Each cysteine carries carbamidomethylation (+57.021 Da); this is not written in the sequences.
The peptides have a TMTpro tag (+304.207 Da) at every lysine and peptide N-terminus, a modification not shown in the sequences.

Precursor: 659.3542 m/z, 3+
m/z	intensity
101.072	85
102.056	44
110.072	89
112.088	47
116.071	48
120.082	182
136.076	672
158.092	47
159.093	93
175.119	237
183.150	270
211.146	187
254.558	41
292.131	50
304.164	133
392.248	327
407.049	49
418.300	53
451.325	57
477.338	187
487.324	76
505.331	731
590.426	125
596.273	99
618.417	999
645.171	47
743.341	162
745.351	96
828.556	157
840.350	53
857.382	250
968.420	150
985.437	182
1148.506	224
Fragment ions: 175.12 = y1+, 304.16 = y2+, 596.27 = y4+, 743.34 = y5+, 857.38 = y6+, 985.44 = y7+, 1148.51 = y8+, 392.25 = b1+, 505.33 = b2+, 618.42 = b3+, 828.56 = b5+, 158.09 = y1-NH3+, 840.35 = y6-NH3+, 968.42 = y7-NH3+, 487.32 = b2-H2O+, 477.34 = a2+, 590.43 = a3+, 183.15 = internal IP-CO, 211.15 = internal IP, 292.13 = internal YQ, 101.07 = imm(Q), 102.06 = imm(E), 112.09 = imm(R-NH3), 120.08 = imm(F), 136.08 = imm(Y)
Sequence: SLIPLYQNFYEER [0.99]
Chemical formula: C86[13C]7H139N19[15N]2O26
Theoretical neutral mass: 1975.0376 Da
Share of listed intensity explained: 91%
Backbone bonds with an ion: 10 of 12
Source protein: Ral GTPase-activating protein subunit alpha-1 (Ralgapa1, Q6GYP7)
Neutral mass: 1975.041 Da

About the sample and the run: Species sampled: Mus musculus. Sample conditions: material: medial prefrontal cortex. Digestion protease: trypsin. The peptides were measured on Orbitrap Fusion Lumos.